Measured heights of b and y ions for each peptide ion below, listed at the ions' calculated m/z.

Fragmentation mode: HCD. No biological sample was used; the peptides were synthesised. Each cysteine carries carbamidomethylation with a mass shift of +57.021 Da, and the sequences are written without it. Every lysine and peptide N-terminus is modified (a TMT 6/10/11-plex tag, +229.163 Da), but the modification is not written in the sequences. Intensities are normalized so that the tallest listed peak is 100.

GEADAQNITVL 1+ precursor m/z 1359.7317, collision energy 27
416.234 8 b2
487.271 6 b3
602.298 64 b4
673.335 20 b5
801.394 35 b6
915.437 55 b7
1028.521 100 b8
1129.569 56 b9
1228.637 83 b10

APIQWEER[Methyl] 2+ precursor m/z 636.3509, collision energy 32
189.135 49 y1
301.207 100 b1
318.177 70 y2
398.260 3 b2
447.220 4 y3
486.251 5 y7(2+)
511.344 13 b3
633.299 6 y4
639.403 33 b4
761.358 6 y5
825.482 10 b5
874.442 2 y6
954.525 26 b6
971.495 57 y7
1083.567 12 b7

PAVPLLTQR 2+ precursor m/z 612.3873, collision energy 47
175.119 50 y1
303.178 11 y2
327.223 4 b1
398.260 83 b2
404.225 7 y3
497.328 100 b3
517.309 7 y4
594.381 7 b4
630.393 3 y5
707.465 25 b5
727.446 25 y6
820.549 4 b6
826.515 3 y7
897.552 4 y8

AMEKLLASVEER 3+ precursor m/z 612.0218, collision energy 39
175.119 94 y1
301.207 19 b1
304.162 100 y2
432.248 6 b2
459.778 25 b4(2+)
516.320 31 b5(2+)
561.290 12 b3
572.862 38 b6(2+)
608.380 44 b7(2+)
619.305 12 y5
637.388 12 y9(2+)
651.896 50 b8(2+)
690.342 12 y6
701.431 12 b9(2+)
765.952 50 b10(2+)
767.429 12 y11(2+)
803.426 19 y7
830.473 25 b11(2+)

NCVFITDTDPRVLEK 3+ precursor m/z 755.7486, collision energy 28
485.816 100 y6(2+)
593.853 2 y8(2+)
603.312 1 b3
750.381 1 b4
1079.539 1 b7
1295.614 5 b9

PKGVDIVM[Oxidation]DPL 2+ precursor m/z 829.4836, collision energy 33
229.155 41 y2
344.182 9 y3
478.302 34 b5(2+)
491.217 2 y4
534.845 16 b6(2+)
584.379 26 b7(2+)
657.896 16 b8(2+)
684.481 2 b2
715.410 100 b9(2+)
763.936 5 b10(2+)
840.571 2 b4
955.598 10 b5
1068.682 6 b6
1167.750 10 b7
1314.786 4 b8
1429.812 7 b9

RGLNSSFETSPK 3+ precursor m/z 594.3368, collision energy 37
222.150 1 b2(2+)
237.168 31 y2(2+)
280.684 4 y3(2+)
335.714 4 b4(2+)
376.276 33 y1
379.230 7 b5(2+)
386.271 3 b1
422.746 25 b6(2+)
473.328 100 y2
496.280 18 b7(2+)
556.377 1 b3
560.361 29 y3
560.801 46 b8(2+)
611.325 15 b9(2+)
654.841 7 b10(2+)
661.408 32 y4
670.420 3 b4
757.452 2 b5
790.451 12 y5
844.484 10 b6
937.519 4 y6
991.552 5 b7
1120.595 7 b8
1221.642 2 b9
1308.675 2 b10

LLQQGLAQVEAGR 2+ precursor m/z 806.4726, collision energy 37
175.119 26 y1
232.140 8 y2
303.178 52 y3
343.254 100 b1
432.220 12 y4
456.338 53 b2
531.289 10 y5
584.397 40 b3
659.347 9 y6
712.456 23 b4
730.384 19 y7
769.477 41 b5
843.468 9 y8
882.561 31 b6
900.490 43 y9
953.598 29 b7
1028.548 32 y10
1081.657 25 b8
1156.607 42 y11
1180.725 8 b9
1269.691 62 y12
1309.768 9 b10
1380.805 2 b11

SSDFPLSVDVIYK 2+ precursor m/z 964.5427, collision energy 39
317.202 10 b1
376.276 19 y1
404.234 7 b2
519.261 100 b3
539.339 25 y2
583.355 2 y8(2+)
652.423 12 y3
666.330 31 b4
751.492 9 y4
763.382 9 b5
866.518 6 y5
876.466 9 b6
963.498 7 b7
965.587 2 y6
1052.619 4 y7
1062.567 2 b8
1177.594 22 b9
1262.756 4 y9
1276.662 4 b10
1389.746 2 b11
1409.824 2 y10

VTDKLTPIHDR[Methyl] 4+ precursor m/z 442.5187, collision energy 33
189.135 21 y1
221.114 14 y3(2+)
277.656 1 y4(2+)
304.162 9 y2
326.182 16 y5(2+)
329.239 5 b1
376.706 1 y6(2+)
430.286 4 b2
441.220 55 y3
451.789 100 b4(2+)
508.331 64 b5(2+)
545.313 11 b3
554.305 15 y4
558.855 50 b6(2+)
651.357 42 y5
663.924 4 b8(2+)
752.405 3 y6

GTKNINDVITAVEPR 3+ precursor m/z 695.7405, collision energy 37
175.119 15 y1
272.172 100 y2
287.192 2 b1
373.252 3 b3(2+)
388.239 2 b2
401.214 3 y3
430.274 15 b4(2+)
486.816 9 b5(2+)
500.283 3 y4
543.837 10 b6(2+)
571.320 5 y5
601.351 93 b7(2+)
650.885 34 b8(2+)
672.367 14 y6
707.427 21 b9(2+)
757.951 12 b10(2+)
785.452 13 y7
793.469 10 b11(2+)
843.004 5 b12(2+)
859.540 1 b4
884.520 11 y8
900.015 1 y14(2+)
907.525 7 b13(2+)
956.051 3 b14(2+)
999.547 3 y9
1113.590 4 y10
1201.694 1 b7

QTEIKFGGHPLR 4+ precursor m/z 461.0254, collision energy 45
120.081 54 imm. F
175.119 97 y1
193.132 14 y3(2+)
261.661 3 y4(2+)
288.203 34 y2
318.682 1 y6(2+)
358.229 50 b1
385.256 100 y3
459.276 39 b2
522.315 5 y4
529.834 29 b5(2+)
570.846 4 y8(2+)
579.336 6 y5
588.319 70 b3
603.368 7 b6(2+)
631.879 12 b7(2+)
636.358 19 y6
660.390 4 b8(2+)
701.403 17 b4
783.426 11 y7